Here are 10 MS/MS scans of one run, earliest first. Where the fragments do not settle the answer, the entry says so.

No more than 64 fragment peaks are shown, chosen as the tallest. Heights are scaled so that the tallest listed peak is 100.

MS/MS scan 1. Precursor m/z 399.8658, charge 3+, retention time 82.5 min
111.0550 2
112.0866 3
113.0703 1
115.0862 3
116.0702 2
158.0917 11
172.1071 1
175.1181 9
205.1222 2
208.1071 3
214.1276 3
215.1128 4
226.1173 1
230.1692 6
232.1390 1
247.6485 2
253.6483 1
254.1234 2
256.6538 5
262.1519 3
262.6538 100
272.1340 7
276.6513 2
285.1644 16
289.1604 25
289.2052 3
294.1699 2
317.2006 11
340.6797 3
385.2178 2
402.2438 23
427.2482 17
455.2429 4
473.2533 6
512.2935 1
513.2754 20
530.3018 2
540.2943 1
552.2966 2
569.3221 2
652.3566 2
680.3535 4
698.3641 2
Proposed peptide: [TMT6plex]-SSS[Phospho]PQLGGR (0.60); [TMT6plex]-SS[Phospho]SPQLGGR (0.35)
Assignments for the first candidate: 175.1181: y1, 232.1390: y2, 289.1604: y3, 402.2438: y4, 530.3018: y5, 317.2006: b1, 158.0917: y1-NH3, 214.1276: y2-H2O, 215.1128: y2-NH3, 272.1340: y3-NH3, 385.2178: y4-NH3, 513.2754: y5-NH3, 473.2533: b3-H3PO4, 698.3641: b5-H3PO4, 289.2052: a1, 112.0866: immonium R-NH3, 230.1692: intact tag

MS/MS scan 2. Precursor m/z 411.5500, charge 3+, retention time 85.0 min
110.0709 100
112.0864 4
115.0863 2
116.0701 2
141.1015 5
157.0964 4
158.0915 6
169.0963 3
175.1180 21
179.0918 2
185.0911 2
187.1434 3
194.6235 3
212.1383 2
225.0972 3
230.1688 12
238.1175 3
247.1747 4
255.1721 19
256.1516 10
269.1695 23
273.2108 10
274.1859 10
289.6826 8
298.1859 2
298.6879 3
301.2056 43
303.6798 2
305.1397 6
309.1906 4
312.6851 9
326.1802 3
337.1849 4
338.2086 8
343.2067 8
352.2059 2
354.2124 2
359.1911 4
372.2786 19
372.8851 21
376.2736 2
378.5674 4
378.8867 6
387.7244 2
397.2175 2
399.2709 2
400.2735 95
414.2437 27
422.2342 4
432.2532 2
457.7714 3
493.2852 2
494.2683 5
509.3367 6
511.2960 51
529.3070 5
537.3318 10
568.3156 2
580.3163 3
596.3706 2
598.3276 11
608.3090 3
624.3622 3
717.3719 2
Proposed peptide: [TMT6plex]-AVHSPAS[Phospho]VR (0.95); [TMT6plex]-AVHS[Phospho]PASVR (0.05)
Monoisotopic mass: 1231.6277 Da | Error: +0.4 ppm | Intensity explained: 79% | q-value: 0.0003
Assignments for the first candidate: 175.1180: y1, 274.1859: y2, 305.1397: y5++, 301.2056: b1, 400.2735: b2, 537.3318: b3, 269.1695: b3++, 624.3622: b4, 312.6851: b4++, 158.0915: y1-NH3, 343.2067: y3-H3PO4, 414.2437: y4-H3PO4, 511.2960: y5-H3PO4, 256.1516: y5-H3PO4++, 598.3276: y6-H3PO4, 303.6798: b4-H2O++, 352.2059: b5-H2O++, 387.7244: b6-H2O++, 273.2108: a1, 372.2786: a2, 509.3367: a3, 596.3706: a4, 378.8867: p-H3PO4+++, 141.1015: internal PA-CO, 157.0964: internal SP-CO, 169.0963: internal PA, 185.0911: internal SP, 225.0972: internal HS, 110.0709: immonium H, 112.0864: immonium R-NH3, 230.1688: intact tag

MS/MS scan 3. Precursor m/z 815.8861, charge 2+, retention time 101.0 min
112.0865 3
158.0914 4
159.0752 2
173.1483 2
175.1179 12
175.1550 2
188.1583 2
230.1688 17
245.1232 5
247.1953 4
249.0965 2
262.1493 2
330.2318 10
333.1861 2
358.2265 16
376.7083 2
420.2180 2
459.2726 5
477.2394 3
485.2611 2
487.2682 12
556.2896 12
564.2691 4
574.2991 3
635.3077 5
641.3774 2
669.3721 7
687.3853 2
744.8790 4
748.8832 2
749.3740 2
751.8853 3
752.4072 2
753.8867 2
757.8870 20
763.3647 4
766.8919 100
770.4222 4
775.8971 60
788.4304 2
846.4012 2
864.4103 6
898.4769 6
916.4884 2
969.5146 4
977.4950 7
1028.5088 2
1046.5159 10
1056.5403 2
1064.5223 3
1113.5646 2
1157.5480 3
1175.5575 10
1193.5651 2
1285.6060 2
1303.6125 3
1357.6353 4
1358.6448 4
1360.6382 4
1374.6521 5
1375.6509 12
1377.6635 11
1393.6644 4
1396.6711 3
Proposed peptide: [TMT6plex]-QES[Phospho]LTQASGSASR (0.85); [TMT6plex]-QESLT[Phospho]QASGSASR (0.10)
Monoisotopic mass: 1629.7562 Da | Error: +0.9 ppm | Intensity explained: 60% | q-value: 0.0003
Assignments for the first candidate: 175.1179: y1, 262.1493: y2, 333.1861: y3, 420.2180: y4, 477.2394: y5, 564.2691: y6, 635.3077: y7, 763.3647: y8, 864.4103: y9, 977.4950: y10, 358.2265: b1, 487.2682: b2, 158.0914: y1-NH3, 245.1232: y2-NH3, 846.4012: y9-H2O, 1046.5159: y11-H3PO4, 1175.5575: y12-H3PO4, 556.2896: b3-H3PO4, 669.3721: b4-H3PO4, 770.4222: b5-H3PO4, 898.4769: b6-H3PO4, 969.5146: b7-H3PO4, 1056.5403: b8-H3PO4, 1113.5646: b9-H3PO4, 330.2318: a1, 459.2726: a2, 766.8919: p-H3PO4++, 159.0752: internal AS, 112.0865: immonium R-NH3, 230.1688: intact tag

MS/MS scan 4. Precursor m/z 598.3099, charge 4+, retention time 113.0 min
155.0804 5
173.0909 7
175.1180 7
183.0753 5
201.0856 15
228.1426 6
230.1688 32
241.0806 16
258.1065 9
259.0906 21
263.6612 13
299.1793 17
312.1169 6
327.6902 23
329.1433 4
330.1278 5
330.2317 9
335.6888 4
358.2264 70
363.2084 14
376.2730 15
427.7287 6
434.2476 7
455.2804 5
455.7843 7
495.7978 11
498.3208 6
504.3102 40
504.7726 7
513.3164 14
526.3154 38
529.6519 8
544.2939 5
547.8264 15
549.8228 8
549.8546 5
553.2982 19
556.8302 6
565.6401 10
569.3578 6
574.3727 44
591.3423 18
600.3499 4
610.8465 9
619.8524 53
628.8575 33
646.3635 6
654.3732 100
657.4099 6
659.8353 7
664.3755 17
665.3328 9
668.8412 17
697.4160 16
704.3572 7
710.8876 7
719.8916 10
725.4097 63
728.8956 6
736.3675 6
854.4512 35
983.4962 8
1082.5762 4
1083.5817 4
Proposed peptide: [TMT6plex]-QPAAGAEEAGSSPPRT[Phospho]PTK[TMT6plex] (0.98)
Monoisotopic mass: 2389.2044 Da | Error: +2.5 ppm | Intensity explained: 73%
Assignments: 376.2730: y1, 574.3727: y3, 504.7726: y6++, 553.2982: y7++, 668.8412: y10++, 704.3572: y11++, 358.2264: b1, 455.2804: b2, 526.3154: b3, 654.3732: b5, 725.4097: b6, 854.4512: b7, 983.4962: b8, 657.4099: y4-H3PO4, 455.7843: y6-H3PO4++, 504.3102: y7-H3PO4++, 544.2939: y7-H2O++, 547.8264: y8-H3PO4++, 591.3423: y9-H3PO4++, 619.8524: y10-H3PO4++, 659.8353: y10-H2O++, 719.8916: y12-H3PO4++, 330.2317: a1, 498.3208: a3, 697.4160: a6, 173.0909: internal AE-CO, 183.0753: internal AE-H2O, 201.0856: internal AE, 241.0806: internal EE-H2O, 258.1065: internal GAE, 259.0906: internal EE, 312.1169: internal AEE-H2O, 329.1433: internal AGAE, 330.1278: internal AEE, 230.1688: intact tag

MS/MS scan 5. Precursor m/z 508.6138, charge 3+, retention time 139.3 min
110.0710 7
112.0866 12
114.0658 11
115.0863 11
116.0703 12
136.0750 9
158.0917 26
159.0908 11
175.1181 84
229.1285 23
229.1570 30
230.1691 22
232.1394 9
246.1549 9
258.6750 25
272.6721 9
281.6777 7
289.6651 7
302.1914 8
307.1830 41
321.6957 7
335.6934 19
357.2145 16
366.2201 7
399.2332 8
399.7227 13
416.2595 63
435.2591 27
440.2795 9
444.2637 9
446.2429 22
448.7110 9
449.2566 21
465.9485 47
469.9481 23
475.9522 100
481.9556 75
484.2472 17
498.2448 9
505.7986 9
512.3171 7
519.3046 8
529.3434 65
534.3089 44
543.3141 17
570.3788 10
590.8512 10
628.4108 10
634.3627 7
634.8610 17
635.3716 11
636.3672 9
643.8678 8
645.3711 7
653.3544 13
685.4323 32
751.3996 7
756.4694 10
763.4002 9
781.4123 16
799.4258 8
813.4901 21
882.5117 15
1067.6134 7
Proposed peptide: [TMT6plex]-ARSS[Phospho]GAGVLGLAR (0.95)
Monoisotopic mass: 1522.8184 Da | Error: +0.8 ppm | Intensity explained: 59% | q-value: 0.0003
Assignments: 175.1181: y1, 246.1549: y2, 416.2595: y4, 529.3434: y5, 628.4108: y6, 685.4323: y7, 756.4694: y8, 813.4901: y9, 229.1570: b2++, 272.6721: b3++, 448.7110: b7++, 498.2448: b8++, 158.0917: y1-NH3, 229.1285: y2-NH3, 399.2332: y4-NH3, 512.3171: y5-NH3, 882.5117: y10-H3PO4, 440.2795: b2-NH3, 307.1830: b4-H3PO4++, 335.6934: b5-H3PO4++, 399.7227: b7-H3PO4++, 449.2566: b8-H3PO4++, 505.7986: b9-H3PO4++, 1067.6134: b10-H3PO4, 534.3089: b10-H3PO4++, 590.8512: b11-H3PO4++, 475.9522: p-H3PO4+++, 112.0866: immonium R-NH3, 230.1691: intact tag

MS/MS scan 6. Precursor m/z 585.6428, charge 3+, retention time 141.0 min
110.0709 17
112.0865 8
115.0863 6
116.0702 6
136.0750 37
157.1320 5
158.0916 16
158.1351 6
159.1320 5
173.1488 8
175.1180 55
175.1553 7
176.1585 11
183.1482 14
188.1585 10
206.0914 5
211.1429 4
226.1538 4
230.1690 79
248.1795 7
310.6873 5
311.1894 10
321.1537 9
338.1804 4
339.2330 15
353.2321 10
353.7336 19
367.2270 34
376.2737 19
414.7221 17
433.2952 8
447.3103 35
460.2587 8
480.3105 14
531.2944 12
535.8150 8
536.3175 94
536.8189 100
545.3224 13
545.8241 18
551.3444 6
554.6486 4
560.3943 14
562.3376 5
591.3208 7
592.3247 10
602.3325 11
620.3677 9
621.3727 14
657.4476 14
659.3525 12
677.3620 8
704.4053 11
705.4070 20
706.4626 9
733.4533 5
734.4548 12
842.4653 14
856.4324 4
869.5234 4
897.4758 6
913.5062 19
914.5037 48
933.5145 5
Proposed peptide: [TMT6plex]-TEAAGASGGS[Phospho]PLAK[TMT6plex] (0.50); [TMT6plex]-TEAAGAS[Phospho]GGSPLAK[TMT6plex] (0.40)
Assignments for the first candidate: 376.2737: y1, 447.3103: y2, 560.3943: y3, 657.4476: y4, 460.2587: b2, 531.2944: b3, 602.3325: b4, 659.3525: b5, 856.4324: b8-H2O, 230.1690: intact tag

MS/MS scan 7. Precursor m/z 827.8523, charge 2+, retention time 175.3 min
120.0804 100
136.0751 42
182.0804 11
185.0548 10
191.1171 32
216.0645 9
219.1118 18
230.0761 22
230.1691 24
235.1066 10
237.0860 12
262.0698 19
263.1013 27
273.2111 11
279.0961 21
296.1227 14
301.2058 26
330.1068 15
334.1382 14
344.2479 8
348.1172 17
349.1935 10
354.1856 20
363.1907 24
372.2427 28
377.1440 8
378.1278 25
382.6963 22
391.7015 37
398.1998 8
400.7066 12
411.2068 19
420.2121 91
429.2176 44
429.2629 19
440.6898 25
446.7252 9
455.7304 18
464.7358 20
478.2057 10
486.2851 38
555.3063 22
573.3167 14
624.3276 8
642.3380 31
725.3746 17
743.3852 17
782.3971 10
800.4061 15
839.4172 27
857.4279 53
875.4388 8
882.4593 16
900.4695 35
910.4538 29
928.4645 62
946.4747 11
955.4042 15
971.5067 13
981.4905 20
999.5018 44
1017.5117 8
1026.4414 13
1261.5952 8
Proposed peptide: [TMT6plex]-AAGGSS[Phospho]TGGAAFDNY (0.75); [TMT6plex]-AAGGSST[Phospho]GGAAFDNY (0.20)
Assignments for the first candidate: 182.0804: y1, 296.1227: y2, 301.2058: b1, 372.2427: b2, 429.2629: b3, 486.2851: b4, 573.3167: b5, 955.4042: b9, 1026.4414: b10, 279.0961: y2-NH3, 555.3063: b5-H2O, 642.3380: b6-H3PO4, 743.3852: b7-H3PO4, 800.4061: b8-H3PO4, 857.4279: b9-H3PO4, 928.4645: b10-H3PO4, 999.5018: b11-H3PO4, 1261.5952: b13-H3PO4, 273.2111: a1, 344.2479: a2, 191.1171: internal AF-CO, 219.1118: internal AF, 230.0761: internal DN, 235.1066: internal FD-CO, 263.1013: internal FD, 334.1382: internal AFD, 377.1440: internal FDN, 120.0804: immonium F, 136.0751: immonium Y, 230.1691: intact tag

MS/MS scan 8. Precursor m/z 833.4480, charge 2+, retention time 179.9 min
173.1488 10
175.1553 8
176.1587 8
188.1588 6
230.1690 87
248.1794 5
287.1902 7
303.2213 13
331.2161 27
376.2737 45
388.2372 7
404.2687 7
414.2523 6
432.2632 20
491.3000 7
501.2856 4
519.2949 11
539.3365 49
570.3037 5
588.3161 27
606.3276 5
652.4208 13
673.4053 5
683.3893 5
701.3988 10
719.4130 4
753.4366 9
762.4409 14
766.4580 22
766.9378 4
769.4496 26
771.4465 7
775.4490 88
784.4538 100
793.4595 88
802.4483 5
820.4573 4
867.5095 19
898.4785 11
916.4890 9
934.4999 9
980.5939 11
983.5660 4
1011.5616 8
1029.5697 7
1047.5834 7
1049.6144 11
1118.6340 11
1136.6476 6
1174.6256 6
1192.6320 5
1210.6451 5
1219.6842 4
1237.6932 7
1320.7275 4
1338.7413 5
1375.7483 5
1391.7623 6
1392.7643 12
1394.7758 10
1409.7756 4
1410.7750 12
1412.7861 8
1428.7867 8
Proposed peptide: [TMT6plex]-TTSS[Phospho]LTNIYK[TMT6plex] (0.85); [TMT6plex]-TTSSLT[Phospho]NIYK[TMT6plex] (0.10)
Monoisotopic mass: 1664.8792 Da | Error: +1.3 ppm | Intensity explained: 54%
Assignments for the first candidate: 376.2737: y1, 539.3365: y2, 652.4208: y3, 766.4580: y4, 867.5095: y5, 980.5939: y6, 331.2161: b1, 432.2632: b2, 519.2949: b3, 1049.6144: y7-H3PO4, 1136.6476: y8-H3PO4, 1237.6932: y9-H3PO4, 414.2523: b2-H2O, 501.2856: b3-H2O, 588.3161: b4-H3PO4, 701.3988: b5-H3PO4, 802.4483: b6-H3PO4, 916.4890: b7-H3PO4, 1029.5697: b8-H3PO4, 1192.6320: b9-H3PO4, 303.2213: a1, 404.2687: a2, 491.3000: a3, 784.4538: p-H3PO4++, 230.1690: intact tag

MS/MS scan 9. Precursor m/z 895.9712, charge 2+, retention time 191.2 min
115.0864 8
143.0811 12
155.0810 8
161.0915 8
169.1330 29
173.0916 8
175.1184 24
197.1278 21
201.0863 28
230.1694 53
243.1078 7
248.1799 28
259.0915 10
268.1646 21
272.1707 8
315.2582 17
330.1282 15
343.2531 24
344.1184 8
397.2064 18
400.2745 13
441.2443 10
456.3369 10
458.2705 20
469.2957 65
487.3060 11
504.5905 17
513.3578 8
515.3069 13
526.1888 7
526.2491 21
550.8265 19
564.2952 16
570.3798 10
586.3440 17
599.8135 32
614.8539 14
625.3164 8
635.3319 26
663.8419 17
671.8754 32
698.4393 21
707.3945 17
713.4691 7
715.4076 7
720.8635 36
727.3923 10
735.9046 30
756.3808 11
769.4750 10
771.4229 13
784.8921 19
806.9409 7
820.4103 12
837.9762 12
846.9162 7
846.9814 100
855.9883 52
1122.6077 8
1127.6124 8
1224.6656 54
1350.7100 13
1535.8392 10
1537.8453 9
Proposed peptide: [TMT6plex]-LGS[Phospho]PGGGAGIGSIPVSR (0.99)
Monoisotopic mass: 1789.9291 Da | Error: -0.7 ppm | Intensity explained: 35% | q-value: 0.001
Assignments: 175.1184: y1, 458.2705: y4, 715.4076: y7, 1127.6124: y13, 1224.6656: y14, 343.2531: b1, 400.2745: b2, 441.2443: y4-NH3, 1350.7100: y16-H3PO4, 469.2957: b3-H3PO4, 1122.6077: b12-H3PO4, 315.2582: a1, 846.9814: p-H3PO4++, 243.1078: internal GGGA, 230.1694: intact tag

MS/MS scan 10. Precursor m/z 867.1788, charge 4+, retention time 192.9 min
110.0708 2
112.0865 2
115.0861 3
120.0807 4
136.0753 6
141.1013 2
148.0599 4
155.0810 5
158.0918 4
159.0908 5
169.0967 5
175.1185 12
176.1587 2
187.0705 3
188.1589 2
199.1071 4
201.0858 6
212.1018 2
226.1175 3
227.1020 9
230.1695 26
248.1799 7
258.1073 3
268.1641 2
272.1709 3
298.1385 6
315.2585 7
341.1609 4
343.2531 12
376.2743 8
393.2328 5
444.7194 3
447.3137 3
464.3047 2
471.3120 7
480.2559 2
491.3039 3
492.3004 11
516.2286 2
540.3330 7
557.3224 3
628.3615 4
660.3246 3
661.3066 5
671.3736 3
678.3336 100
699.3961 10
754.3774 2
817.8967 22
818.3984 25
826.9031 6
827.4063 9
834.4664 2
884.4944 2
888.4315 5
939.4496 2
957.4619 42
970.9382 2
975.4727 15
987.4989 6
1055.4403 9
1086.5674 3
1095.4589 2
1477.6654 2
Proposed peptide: no confident match

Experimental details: The sample was sourced from Chlamydomonas reinhardtii. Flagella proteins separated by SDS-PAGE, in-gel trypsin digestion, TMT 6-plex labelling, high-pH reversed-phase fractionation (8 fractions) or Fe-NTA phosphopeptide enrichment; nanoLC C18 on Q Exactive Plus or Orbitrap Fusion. The sample: method: TMT 6-plex, Q Exactive Plus. Protease used: trypsin. MS/MS fragmentation: HCD.